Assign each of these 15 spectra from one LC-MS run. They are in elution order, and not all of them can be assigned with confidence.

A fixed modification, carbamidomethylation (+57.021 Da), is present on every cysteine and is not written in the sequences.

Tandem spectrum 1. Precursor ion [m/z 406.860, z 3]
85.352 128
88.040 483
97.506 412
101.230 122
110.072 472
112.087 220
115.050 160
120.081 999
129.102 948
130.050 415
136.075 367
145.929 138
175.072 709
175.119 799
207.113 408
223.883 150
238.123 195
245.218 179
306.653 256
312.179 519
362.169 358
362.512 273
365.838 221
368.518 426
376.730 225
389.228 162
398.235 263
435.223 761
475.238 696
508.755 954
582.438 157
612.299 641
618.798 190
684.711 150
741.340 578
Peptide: DSFKEHYHR
Confidence: 0.99
Monoisotopic mass: 1217.5578 Da
Cleavages seen: 8 of 8
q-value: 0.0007
Ions assigned: a1 = 88.040, imm(H) = 110.072, imm(R-17) = 112.087, imm(F) = 120.081, imm(Y) = 136.075, a2 = 175.072, y1 = 175.119, y3(2+) = 238.123, y4(2+) = 306.653, y2 = 312.179, y5-18(2+) = 362.169, y8(3+) = 368.518, y6(2+) = 435.223, y3 = 475.238, y7(2+) = 508.755, y4 = 612.299, y5 = 741.340

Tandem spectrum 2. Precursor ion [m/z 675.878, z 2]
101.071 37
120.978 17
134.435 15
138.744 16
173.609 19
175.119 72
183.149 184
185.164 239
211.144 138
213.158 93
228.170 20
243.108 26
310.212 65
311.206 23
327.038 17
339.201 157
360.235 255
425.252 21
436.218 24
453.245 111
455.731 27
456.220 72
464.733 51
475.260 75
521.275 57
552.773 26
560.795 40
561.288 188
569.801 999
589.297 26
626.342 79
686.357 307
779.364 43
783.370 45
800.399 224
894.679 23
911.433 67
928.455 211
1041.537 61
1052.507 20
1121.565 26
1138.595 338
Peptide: VLPLQNPNN[+0.9840]GKR
Confidence: 0.99
Monoisotopic mass: 1349.7415 Da
Cleavages seen: 9 of 11
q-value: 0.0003
Ions assigned: imm(Q) = 101.071, y1 = 175.119, int(LP-28) = 183.149, a2 = 185.164, int(LP) = 211.144, b2 = 213.158, int(QN) = 243.108, b3 = 310.212, int(PLQ) = 339.201, y3 = 360.235, int(PLQN) = 453.245, y8-17(2+) = 456.220, y8(2+) = 464.733, y4 = 475.260, y9(2+) = 521.275, y10-17(2+) = 561.288, y10(2+) = 569.801, y11(2+) = 626.342, y6 = 686.357, y7-17 = 783.370, y7 = 800.399, y8-17 = 911.433, y8 = 928.455, y9 = 1041.537, y10-17 = 1121.565, y10 = 1138.595

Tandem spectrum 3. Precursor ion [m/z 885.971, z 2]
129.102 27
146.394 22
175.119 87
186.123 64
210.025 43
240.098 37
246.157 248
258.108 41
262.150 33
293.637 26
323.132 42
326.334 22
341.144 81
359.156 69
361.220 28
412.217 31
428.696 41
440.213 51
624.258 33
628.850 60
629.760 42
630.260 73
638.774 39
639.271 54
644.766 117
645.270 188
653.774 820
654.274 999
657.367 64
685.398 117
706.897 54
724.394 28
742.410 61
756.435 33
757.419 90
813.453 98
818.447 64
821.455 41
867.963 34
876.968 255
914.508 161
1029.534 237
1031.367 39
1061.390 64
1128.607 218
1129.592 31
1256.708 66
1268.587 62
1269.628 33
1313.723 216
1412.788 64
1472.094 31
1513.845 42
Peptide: EQTVGKVDTGAPNIVSR
Confidence: 0.99
Monoisotopic mass: 1769.9272 Da
Cleavages seen: 14 of 16
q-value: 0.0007
Ions assigned: y1 = 175.119, int(GK) = 186.123, b2-18 = 240.098, b2 = 258.108, y2 = 262.150, b3-18 = 341.144, b3 = 359.156, y3 = 361.220, b4-18 = 440.213, y12(2+) = 628.850, y13(2+) = 657.367, y6 = 685.398, y14(2+) = 706.897, b7-18 = 724.394, b7 = 742.410, y7 = 756.435, y15(2+) = 757.419, y8 = 813.453, y16(2+) = 821.455, p-18(2+) = 876.968, y9 = 914.508, y10 = 1029.534, y11 = 1128.607, y12 = 1256.708, y13 = 1313.723, y14 = 1412.788, y15 = 1513.845

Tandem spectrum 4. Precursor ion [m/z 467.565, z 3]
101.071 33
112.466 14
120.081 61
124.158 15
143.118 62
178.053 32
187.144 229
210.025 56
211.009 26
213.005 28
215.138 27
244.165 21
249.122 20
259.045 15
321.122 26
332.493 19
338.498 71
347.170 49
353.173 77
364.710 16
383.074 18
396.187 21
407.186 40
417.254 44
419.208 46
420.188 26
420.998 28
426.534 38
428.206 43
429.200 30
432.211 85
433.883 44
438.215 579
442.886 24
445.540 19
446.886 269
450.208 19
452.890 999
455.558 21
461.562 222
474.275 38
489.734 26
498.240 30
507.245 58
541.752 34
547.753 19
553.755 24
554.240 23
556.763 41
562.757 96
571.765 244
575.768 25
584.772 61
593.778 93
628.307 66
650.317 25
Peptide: not identified

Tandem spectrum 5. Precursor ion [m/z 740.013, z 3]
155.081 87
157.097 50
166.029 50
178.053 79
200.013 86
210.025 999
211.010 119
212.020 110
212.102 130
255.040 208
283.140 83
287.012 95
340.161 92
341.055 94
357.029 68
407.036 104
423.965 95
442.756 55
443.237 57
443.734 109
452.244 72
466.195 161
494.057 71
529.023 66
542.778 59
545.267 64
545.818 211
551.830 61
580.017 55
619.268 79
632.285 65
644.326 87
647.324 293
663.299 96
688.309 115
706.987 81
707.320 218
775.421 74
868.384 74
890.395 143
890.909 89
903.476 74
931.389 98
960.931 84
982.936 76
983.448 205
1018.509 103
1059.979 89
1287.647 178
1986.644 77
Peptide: VGPGGAPIEDPTADQKTQWGR plus a calcium ion in place of two protons (+37.947 Da), site not determined
Confidence: 0.90
Ions assigned: b2 = 157.097, int(GPG) = 212.102, int(PGGA) = 283.140, y7-18(2+) = 443.237, y7-17(2+) = 443.734, y7(2+) = 452.244, y9(2+) = 545.267, y11(2+) = 644.326, y5 = 647.324, y20(3+) = 706.987, y6 = 775.421, y15(2+) = 890.395, y7 = 903.476, b10 = 931.389, y18(2+) = 982.936, y8 = 1018.509, y20(2+) = 1059.979, y11 = 1287.647

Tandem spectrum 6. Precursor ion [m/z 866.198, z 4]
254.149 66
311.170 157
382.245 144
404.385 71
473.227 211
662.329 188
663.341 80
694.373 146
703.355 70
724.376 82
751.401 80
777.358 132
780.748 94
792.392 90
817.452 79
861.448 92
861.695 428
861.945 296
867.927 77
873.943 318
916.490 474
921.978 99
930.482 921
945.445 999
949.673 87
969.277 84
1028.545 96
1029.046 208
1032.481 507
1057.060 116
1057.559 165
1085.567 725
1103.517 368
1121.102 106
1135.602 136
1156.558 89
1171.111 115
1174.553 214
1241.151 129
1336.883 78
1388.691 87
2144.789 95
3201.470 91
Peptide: AIFRRPTLSETDGGSASIP[+15.9949]VGGVAASPADTSAPMR as its M+3 isotope
Confidence: 0.80
Ions assigned: y9(2+) = 473.227, y6 = 662.329, b12(2+) = 694.373, y7 = 777.358, b17(2+) = 873.943, b18-17(2+) = 921.978, b18(2+) = 930.482, y9 = 945.445, y10 = 1032.481, y11 = 1103.517, y12 = 1174.553

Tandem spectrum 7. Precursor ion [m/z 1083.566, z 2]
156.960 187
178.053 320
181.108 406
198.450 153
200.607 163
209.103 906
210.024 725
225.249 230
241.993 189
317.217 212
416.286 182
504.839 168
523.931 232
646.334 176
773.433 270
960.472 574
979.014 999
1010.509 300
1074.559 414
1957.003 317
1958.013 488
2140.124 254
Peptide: HAPFEVQQLRADMPEVAVK as its M+1 isotope
Confidence: 0.90
Monoisotopic mass: 2164.1099 Da
Cleavages seen: 4 of 18
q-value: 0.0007
Ions assigned: a2 = 181.108, b2 = 209.103, y3 = 317.217, y4 = 416.286, b17(2+) = 960.472, y17(2+) = 979.014, p-17(2+) = 1074.559, y17 = 1957.003, y17 13C = 1958.013

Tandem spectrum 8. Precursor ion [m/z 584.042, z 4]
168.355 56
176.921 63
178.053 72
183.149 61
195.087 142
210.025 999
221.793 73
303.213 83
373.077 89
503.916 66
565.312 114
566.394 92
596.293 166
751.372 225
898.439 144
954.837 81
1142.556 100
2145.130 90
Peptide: GHSN[+0.9840]GRVPGLNTPFFGEFDRK
Confidence: 0.80
Also possible: GHSNGRVPGLN[+0.9840]TPFFGEFDRK - 0.10
Ions assigned, taking the likeliest candidate: b2 = 195.087, y2 = 303.213, y4 = 565.312, b12(2+) = 596.293, y6 = 751.372, y7 = 898.439, y9 = 1142.556

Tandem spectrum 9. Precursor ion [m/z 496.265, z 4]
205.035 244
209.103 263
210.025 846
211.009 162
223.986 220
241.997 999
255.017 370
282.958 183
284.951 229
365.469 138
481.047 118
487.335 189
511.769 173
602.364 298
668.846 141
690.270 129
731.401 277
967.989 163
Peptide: AHLSRPLMDEVEDALRK as its M+2 isotope
Confidence: 0.90
Monoisotopic mass: 1979.0258 Da
Cleavages seen: 4 of 16
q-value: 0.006
Ions assigned: b2 = 209.103, y4 = 487.335, y5 = 602.364, y6 = 731.401

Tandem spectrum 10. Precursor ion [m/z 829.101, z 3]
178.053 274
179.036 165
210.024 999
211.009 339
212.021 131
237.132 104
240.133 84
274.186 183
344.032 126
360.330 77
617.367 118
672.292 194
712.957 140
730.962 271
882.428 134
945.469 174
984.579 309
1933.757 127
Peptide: HVCAGFPITPDAYAPVGTKLDVR as its M+1 isotope
Confidence: 0.60
Ions assigned: b2 = 237.132, y2 = 274.186, b6 = 672.292, b8 = 882.428, y9 = 984.579

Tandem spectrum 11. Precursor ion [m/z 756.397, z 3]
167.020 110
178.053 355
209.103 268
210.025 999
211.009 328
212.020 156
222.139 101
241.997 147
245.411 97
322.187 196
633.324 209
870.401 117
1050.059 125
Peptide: AHLVPDQVYYHIPVPPEYK as its M+2 isotope
Confidence: 0.60
Ions assigned: b2 = 209.103, b3 = 322.187, b6 = 633.324

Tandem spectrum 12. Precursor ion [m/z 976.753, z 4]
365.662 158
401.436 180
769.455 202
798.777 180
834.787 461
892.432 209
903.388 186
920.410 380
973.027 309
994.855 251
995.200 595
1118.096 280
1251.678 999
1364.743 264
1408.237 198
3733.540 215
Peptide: TGSDFQGQVPASPQPGLYQGFSDVHKLLANHPKPQR as its M+2 isotope
Confidence: 0.55
Also possible: TGSDFQGQVPASPQ[+0.9840]PGLYQGFSDVHKLLANHPKPQR as its M+1 isotope - 0.05
The extra dalton could be deamidation or an isotope peak.
Ions assigned, taking the likeliest candidate: y13(2+) = 769.455, y22(3+) = 834.787, b9-17 = 903.388, b9 = 920.410, y27(3+) = 994.855, y19(2+) = 1118.096, y22(2+) = 1251.678

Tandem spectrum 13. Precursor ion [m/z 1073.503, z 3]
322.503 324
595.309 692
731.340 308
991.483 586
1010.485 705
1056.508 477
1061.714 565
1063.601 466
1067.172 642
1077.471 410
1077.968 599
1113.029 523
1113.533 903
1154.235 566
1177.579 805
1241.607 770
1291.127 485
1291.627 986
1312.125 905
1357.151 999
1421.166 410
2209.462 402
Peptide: GMTSQMVEKN[+0.9840]EHYRSEMDLLLEPHWR as its M+1 isotope
Confidence: 0.60
Also possible: GMTSQMVEKNEHYRSEMDLLLEPHWR as its M+2 isotope - 0.15; GMTSQ[+0.9840]MVEKNEHYRSEMDLLLEPHWR as its M+1 isotope - 0.10
The extra dalton could be deamidation or an isotope peak.
Protein match: Uncharacterized protein (C3747_37g43, A0A2V2X1D8)
Ions assigned, taking the likeliest candidate: y4 = 595.309, y15(2+) = 991.483, y24(3+) = 1010.485, y8 = 1063.601, p-18(3+) = 1067.172, b18(2+) = 1077.968, y17(2+) = 1113.533, y18(2+) = 1177.579, y20(2+) = 1291.627, y21(2+) = 1357.151, y22(2+) = 1421.166

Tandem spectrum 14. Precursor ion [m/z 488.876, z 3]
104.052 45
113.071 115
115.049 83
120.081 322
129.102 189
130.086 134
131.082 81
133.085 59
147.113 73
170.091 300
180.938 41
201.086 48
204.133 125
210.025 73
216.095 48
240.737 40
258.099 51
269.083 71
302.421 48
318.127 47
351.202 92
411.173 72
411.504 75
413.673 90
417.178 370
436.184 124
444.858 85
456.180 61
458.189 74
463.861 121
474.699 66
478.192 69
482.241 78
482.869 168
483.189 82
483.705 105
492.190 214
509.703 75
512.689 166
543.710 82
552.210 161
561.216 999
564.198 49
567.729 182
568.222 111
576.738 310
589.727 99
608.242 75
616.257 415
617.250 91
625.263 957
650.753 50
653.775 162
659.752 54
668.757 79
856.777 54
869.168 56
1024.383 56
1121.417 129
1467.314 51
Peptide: GGTPGEVFAEMFGK with a calcium ion in place of two protons (+37.947 Da); the site is not settled
Confidence: 0.90
Ions assigned: imm(M) = 104.052, b2 = 115.049, imm(F) = 120.081, y1-18 = 129.102, y1-17 = 130.086, y1 = 147.113, y2 = 204.133, b3 = 216.095, y3 = 351.202, y11(3+) = 417.178, y8-18(2+) = 474.699, y4 = 482.241, p-18(3+) = 482.869, y8(2+) = 483.705, y10-18(2+) = 567.729, y10-17(2+) = 568.222, y10(2+) = 576.738, y11-18(2+) = 616.257, y11(2+) = 625.263

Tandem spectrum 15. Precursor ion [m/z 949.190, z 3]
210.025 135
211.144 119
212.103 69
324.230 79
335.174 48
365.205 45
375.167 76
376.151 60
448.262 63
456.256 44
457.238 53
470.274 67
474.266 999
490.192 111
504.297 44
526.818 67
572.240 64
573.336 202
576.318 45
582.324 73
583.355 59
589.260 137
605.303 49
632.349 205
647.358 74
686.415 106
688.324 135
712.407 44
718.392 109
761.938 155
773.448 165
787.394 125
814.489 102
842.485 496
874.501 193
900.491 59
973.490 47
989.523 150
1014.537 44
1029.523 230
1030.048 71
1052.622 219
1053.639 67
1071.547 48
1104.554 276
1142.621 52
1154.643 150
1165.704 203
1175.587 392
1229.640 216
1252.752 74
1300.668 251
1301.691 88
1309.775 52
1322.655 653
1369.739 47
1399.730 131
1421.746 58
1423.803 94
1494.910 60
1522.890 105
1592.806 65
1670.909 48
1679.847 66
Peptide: TFRVQPLPLLSGNVFADDTSLVPTTR as its M+1 isotope
Confidence: 0.90
Monoisotopic mass: 2843.5181 Da
Cleavages seen: 19 of 25
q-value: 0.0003
Protein match: Uncharacterized protein (C3747_85g215, A0A2V2WQP1)
Ions assigned: int(PL) = 211.144, int(LPL) = 324.230, b6(2+) = 365.205, y4-18 = 456.256, y4-17 = 457.238, b8(2+) = 470.274, y4 = 474.266, b4 = 504.297, b9(2+) = 526.818, y5 = 573.336, int(PLLSGN) = 582.324, b10(2+) = 583.355, b5 = 632.349, y6 = 686.415, b13(2+) = 712.407, b14(2+) = 761.938, y7 = 773.448, a7 = 814.489, b7 = 842.485, y8 = 874.501, y9 = 989.523, b9 = 1052.622, b20-17(2+) = 1071.547, y10 = 1104.554, b10 = 1165.704, y11 = 1175.587, b11 = 1252.752, b12 = 1309.775, y12 = 1322.655, y13 = 1421.746, b13 = 1423.803, b14 = 1522.890, y15 = 1592.806, y16 = 1679.847

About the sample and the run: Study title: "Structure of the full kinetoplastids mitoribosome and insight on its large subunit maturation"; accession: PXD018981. The study's record names Leishmania tarentolae and Trypanosoma cruzi cruzi. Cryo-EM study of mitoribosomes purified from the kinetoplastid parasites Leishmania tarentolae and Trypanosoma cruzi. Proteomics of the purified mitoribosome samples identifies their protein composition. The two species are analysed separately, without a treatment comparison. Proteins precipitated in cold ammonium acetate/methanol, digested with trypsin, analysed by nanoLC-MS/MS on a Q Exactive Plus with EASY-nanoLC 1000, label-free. For digestion, trypsin was used.